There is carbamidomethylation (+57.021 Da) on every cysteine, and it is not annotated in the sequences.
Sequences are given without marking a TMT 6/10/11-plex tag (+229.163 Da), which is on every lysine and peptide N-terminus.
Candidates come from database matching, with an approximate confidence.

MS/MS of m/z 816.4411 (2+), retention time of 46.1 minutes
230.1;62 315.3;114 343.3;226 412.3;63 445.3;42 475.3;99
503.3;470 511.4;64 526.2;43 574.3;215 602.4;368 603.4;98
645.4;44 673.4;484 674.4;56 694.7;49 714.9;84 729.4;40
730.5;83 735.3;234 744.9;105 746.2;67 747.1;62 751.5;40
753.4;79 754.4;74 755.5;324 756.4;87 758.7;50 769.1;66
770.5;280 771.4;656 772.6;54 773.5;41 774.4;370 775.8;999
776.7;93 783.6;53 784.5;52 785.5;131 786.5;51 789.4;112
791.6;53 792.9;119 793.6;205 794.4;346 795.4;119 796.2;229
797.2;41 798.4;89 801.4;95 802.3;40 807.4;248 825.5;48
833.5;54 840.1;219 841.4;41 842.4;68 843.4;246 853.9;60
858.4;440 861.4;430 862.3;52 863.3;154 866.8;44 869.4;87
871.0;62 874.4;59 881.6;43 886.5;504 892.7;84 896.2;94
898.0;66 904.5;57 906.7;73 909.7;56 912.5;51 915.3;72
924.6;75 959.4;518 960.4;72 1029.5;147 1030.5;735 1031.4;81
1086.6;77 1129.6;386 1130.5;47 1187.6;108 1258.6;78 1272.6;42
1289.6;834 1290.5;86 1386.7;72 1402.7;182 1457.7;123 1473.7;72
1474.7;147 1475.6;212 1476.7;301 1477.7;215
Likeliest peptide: LCVATSPAGTAQAR
How sure: confident, 99%
Mods: only the fixed ones
Elemental formula: C65[13C]4H119N20[15N]O22S
Monoisotopic mass: 1630.8664 Da
Backbone bonds with an ion: 12 of 13
Protein match: Basement membrane-specific heparan sulfate proteoglycan core protein (HSPG2, P98160)
Location: 2024-2037
Order taken from the database: P7-A8
Peak annotations: 1289.6 (y13); 1030.5 (y11); 771.4 (y8); 959.4 (y10); 673.4 (b4); 503.3 (b2); 858.4 (y9); 861.4 (b6); 1129.6 (y12); 774.4 (b5); 602.4 (b3); 807.4 (parent-H2O 2+); 843.4 (b6-H2O); 343.3 (b1); 574.3 (a3); 1029.5 (b8); 1457.7 (b13); 315.3 (a1); 1187.6 (b10); 475.3 (a2); 603.4 (y6); 1290.5 (y13 iso1); 1031.4 (y11 iso1); 753.4 (y8-H2O); 1258.6 (b11); 1086.6 (b9); 960.4 (y10 iso1); 1386.7 (b12); 772.6 (y8 iso1); 833.5 (a6); 862.3 (b6 iso1); 1130.5 (y12 iso1); 445.3 (y4); 1272.6 (y13-NH3)

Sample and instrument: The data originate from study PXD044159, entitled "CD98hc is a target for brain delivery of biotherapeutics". Material from Homo sapiens was analysed. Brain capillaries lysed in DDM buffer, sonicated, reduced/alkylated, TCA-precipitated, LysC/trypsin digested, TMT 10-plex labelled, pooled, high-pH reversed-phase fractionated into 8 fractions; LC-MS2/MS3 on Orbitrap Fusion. enzyme=trypsin. Instrument = Orbitrap Fusion; fragmentation = CID. Fragment tolerance: 0.5 m/z.